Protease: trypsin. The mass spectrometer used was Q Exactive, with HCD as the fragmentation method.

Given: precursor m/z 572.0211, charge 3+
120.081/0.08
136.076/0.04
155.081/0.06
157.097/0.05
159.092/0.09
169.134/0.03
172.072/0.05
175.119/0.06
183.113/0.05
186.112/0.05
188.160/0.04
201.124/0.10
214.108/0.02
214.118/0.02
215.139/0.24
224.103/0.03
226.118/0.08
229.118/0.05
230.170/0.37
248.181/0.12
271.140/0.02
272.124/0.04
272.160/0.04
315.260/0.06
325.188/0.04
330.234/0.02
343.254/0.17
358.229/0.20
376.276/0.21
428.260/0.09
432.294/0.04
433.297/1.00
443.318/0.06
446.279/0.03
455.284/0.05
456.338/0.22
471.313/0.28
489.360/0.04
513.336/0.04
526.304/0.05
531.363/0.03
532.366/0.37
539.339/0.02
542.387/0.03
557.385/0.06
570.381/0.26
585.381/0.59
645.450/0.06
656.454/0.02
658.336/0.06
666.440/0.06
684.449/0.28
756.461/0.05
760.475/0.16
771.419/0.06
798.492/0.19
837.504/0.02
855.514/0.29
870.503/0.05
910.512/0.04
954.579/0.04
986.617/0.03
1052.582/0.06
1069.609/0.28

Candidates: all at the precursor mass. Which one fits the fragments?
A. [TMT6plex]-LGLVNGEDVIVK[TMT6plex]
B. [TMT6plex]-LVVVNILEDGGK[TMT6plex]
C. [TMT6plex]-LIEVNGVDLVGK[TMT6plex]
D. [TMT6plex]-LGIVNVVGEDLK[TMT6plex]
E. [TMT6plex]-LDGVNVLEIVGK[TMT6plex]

Choice C ([TMT6plex]-LIEVNGVDLVGK[TMT6plex]).

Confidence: confident, 99%
Fragment assignments:
  157.097 internal-GV
  172.072 internal-NG
  201.124 internal-EV-28
  214.118 internal-VN
  229.118 internal-EV
  230.170 intact tag
  271.140 internal-VNG
  272.124 internal-GVD
  315.260 a1
  343.254 b1
  376.276 y1
  433.297 y2
  456.338 b2
  532.366 y3
  557.385 a3
  585.381 b3
  645.450 y4
  656.454 a4
  666.440 b4-18
  684.449 b4
  760.475 y5
  798.492 b5
  837.504 b6-18
  855.514 b6
  954.579 b7
  1052.582 b8-17
  1069.609 b8